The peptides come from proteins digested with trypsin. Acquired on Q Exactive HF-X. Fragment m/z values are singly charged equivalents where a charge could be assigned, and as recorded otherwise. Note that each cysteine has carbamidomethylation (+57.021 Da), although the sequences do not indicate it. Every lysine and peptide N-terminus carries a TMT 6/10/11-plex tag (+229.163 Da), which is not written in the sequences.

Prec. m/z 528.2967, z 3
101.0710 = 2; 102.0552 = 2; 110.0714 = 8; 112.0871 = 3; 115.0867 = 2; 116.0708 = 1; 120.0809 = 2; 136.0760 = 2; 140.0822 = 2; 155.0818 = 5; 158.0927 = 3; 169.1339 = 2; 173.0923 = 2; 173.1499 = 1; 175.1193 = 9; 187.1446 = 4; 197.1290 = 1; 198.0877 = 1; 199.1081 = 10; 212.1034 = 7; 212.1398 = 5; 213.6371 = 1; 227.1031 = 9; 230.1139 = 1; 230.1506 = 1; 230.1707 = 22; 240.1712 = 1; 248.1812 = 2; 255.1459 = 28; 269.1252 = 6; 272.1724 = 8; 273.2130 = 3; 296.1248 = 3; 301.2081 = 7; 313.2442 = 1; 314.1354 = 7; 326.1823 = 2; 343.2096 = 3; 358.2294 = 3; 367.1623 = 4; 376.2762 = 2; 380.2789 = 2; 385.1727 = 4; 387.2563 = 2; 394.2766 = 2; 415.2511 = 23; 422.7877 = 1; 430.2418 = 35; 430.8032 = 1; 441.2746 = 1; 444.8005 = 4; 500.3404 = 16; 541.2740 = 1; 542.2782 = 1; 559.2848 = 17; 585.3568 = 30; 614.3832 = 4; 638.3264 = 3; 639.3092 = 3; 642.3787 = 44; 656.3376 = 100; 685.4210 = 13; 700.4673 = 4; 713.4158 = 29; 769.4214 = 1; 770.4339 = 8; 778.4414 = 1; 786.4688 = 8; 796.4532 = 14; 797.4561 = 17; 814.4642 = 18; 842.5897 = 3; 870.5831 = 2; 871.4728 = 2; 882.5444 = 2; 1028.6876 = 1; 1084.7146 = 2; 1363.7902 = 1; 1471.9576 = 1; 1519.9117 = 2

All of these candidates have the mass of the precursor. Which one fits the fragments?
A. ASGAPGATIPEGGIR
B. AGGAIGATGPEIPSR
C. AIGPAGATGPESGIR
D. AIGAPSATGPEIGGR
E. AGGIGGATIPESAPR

The answer is AGGIGGATIPESAPR, option E.

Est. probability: 99%
Fragment matches: imm. E at 102.0552, imm. R-NH3 at 112.0871, internal AT-H2O at 155.0818, y1-NH3 at 158.0927, internal AT at 173.0923, y1 at 175.1193, internal PE-CO at 199.1081, internal GAT-H2O at 212.1034, internal PE at 227.1031, internal GAT at 230.1139, whole tag at 230.1707, y2-NH3 at 255.1459, y2 at 272.1724, a1 at 273.2130, internal PES-H2O at 296.1248, b1 at 301.2081, internal PES at 314.1354, y3-NH3 at 326.1823, y3 at 343.2096, b2 at 358.2294, internal PESA at 385.1727, a3 at 387.2563, b3 at 415.2511, y4 at 430.2418, y5-H2O at 541.2740, y5 at 559.2848, b5 at 585.3568, a6 at 614.3832, y6-H2O at 638.3264, y6-NH3 at 639.3092, b6 at 642.3787, y6 at 656.3376, a7 at 685.4210, b7 at 713.4158, y7 at 769.4214, a8 at 786.4688, b8-H2O at 796.4532, b8 at 814.4642